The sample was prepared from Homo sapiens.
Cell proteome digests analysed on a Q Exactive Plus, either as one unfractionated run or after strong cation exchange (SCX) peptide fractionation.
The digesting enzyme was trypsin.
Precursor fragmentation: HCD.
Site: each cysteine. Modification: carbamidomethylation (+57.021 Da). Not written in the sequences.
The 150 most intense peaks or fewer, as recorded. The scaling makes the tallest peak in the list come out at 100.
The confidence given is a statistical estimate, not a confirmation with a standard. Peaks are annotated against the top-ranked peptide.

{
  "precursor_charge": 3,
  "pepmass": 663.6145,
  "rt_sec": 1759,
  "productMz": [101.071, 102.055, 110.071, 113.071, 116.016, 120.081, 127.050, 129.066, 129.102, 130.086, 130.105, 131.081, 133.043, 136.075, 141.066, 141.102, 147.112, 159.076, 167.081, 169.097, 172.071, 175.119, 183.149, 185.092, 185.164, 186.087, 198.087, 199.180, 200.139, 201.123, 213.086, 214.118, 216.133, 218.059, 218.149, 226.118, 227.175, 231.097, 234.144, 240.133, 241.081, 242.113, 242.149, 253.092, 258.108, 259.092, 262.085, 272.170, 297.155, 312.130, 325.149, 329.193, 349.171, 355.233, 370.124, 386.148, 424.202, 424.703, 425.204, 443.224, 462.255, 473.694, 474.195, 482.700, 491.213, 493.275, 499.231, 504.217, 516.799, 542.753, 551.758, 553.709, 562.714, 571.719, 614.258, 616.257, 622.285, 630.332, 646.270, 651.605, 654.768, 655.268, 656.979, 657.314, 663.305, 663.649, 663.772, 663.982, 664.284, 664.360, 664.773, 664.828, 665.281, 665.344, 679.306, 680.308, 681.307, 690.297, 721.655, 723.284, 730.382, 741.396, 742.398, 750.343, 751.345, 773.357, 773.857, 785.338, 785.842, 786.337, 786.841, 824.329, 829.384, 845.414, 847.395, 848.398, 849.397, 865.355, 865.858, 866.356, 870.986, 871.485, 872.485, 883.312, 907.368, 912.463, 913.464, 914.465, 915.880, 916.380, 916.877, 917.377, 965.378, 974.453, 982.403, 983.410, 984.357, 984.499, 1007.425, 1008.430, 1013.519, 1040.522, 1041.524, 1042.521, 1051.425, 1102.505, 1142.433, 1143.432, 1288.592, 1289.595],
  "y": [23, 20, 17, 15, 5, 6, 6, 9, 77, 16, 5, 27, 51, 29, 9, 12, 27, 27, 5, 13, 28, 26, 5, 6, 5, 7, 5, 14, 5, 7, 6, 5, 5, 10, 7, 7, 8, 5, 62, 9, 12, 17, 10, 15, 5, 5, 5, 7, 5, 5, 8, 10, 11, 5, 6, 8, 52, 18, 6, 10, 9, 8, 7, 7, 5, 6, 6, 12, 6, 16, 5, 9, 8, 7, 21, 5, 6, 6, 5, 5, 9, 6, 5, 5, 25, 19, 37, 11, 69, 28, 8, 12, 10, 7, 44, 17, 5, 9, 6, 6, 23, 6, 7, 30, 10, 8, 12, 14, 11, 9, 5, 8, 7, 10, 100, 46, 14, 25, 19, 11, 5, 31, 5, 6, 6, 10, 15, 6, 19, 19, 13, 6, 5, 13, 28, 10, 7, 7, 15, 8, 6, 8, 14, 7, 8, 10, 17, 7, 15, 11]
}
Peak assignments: 847.395: y8; 129.102: y1-H2O; 234.144: y2; 424.202: y8(2+); 133.043: immonium C(cam); 848.398: y8 isotope; 679.306: y6; 750.343: y7; 136.075: immonium Y; 982.403: b8; 147.112: y1; 131.081: a2; 159.076: b2; 865.355: y14(2+); 101.071: int. AG-CO; 614.258: int. PAGCLD; 102.055: immonium E; 915.880: y15(2+); 865.858: y14(2+) isotope; 916.380: y15(2+) isotope; 424.703: y8(2+) isotope; 242.113: b3-H2O; 1142.433: b9; 680.308: y6 isotope; 130.086: y1-NH3; 1007.425: y9; 785.338: y13(2+); 849.397: y8 2nd isotope; 169.097: int. PA; 916.877: y15(2+) 2nd isotope; 504.217: y9(2+); 141.102: int. PA-CO; 785.842: y13(2+) isotope; 866.356: y14(2+) 2nd isotope; 349.171: y3; 751.345: y7 isotope; 218.059: int. GC; 983.410: b8 isotope; 129.066: int. AG; 786.337: y13(2+) 2nd isotope; 462.255: y4; 690.297: b6; 141.066: b2-H2O; 386.148: int. CPAG; 1008.430: y9 isotope; 562.714: b9-H2O(2+); 571.719: b9(2+); 829.384: y8-H2O; 226.118: int. PAG; 1143.432: b9 isotope; 482.700: b8-H2O(2+); 917.377: y15(2+) 3rd isotope; 499.231: int. PAGCL; 425.204: y8(2+) 2nd isotope; 622.285: y5; 907.368: y15-NH3(2+); 216.133: y2-H2O; 681.307: y6 2nd isotope; 965.378: b8-NH3; 786.841: y13(2+) 3rd isotope; 262.085: int. TC; 130.105: y1-H2O isotope
Putative IDs:
1. GTTCNRYECPAGCLDSK: very high, 99%
Mods: only the fixed ones
Molecular formula: C78H125N25O30S3
Calculated mass: 1987.8186 Da
Precursor mass error: +1.5 ppm
Matched intensity: 56%
Bonds covered: 13 of 16
Protein's organism: Homo sapiens
Measured neutral mass: 1987.822 Da